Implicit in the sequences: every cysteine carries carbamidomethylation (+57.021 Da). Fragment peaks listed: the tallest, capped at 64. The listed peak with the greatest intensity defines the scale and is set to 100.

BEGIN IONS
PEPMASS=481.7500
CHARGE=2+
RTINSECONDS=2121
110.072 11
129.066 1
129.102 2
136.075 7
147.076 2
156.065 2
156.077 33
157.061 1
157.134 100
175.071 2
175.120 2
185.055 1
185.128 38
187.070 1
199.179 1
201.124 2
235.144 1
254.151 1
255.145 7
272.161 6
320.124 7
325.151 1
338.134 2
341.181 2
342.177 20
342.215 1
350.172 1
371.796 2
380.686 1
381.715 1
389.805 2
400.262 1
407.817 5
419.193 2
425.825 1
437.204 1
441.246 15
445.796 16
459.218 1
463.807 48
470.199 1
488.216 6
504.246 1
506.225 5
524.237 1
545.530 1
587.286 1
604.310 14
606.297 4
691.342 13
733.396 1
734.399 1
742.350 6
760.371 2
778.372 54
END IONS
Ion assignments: a2 (157.134); y7 (778.372); b2 (185.128); y1 (156.077); y3 (342.177); y4 (441.246); y5 (604.310); y6 (691.342); imm. H (110.072); y2 (255.145); internal SSY-H2O (320.124); imm. Y (136.075); b3 (272.161); internal LS (201.124); internal SSY (338.134); b4-H2O (341.181); internal SS-CO (147.076); internal SS (175.071); internal SS-H2O (157.061); b3-H2O (254.151); internal SSYV (437.204); internal SYV (350.172); b5-H2O (504.246); y7-H2O^2 (380.686)
Candidate: ALSSYVSVH (almost certain, 99%)
PTMs: none
Calculated monoisotopic mass: 961.4869 Da
Cleavages seen: 7 of 8
Order taken from the database: A1-L2

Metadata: Sample origin: Homo sapiens. The fragmentation method was HCD.